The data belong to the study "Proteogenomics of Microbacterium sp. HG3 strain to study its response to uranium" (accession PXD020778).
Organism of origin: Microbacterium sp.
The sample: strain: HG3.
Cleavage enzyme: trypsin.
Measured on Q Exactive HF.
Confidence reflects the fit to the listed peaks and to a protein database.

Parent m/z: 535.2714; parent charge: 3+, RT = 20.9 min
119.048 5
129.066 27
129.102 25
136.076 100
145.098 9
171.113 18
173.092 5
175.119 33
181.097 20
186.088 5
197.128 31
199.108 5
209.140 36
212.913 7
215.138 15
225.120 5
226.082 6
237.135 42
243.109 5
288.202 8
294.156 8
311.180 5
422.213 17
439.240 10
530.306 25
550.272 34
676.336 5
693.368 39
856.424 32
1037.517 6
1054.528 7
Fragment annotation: 175.12 = y1, 288.20 = y2, 530.31 = y4, 693.37 = y5, 856.42 = y6, 1054.53 = y8, 237.14 = b2, 294.16 = b3, 422.21 = b4, 550.27 = b5, 676.34 = y5-NH3, 209.14 = a2, 171.11 = int. PT-CO, 181.10 = int. PT-H2O, 186.09 = int. GQ, 199.11 = int. PT, 243.11 = int. NQ, 136.08 = imm(Y)
Ranked matches:
- HVGQQPTYYNQIR | 0.99
PTMs: none
Elemental formula: C71H106N22O21
Calculated mass: 1602.7903 Da
Mass error: +1.3 ppm
Cleavages seen: 9 of 12
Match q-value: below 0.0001
Neutral mass: 1602.792 Da
Order not shown by the fragments: H1-V2, P6-T7, N10-Q11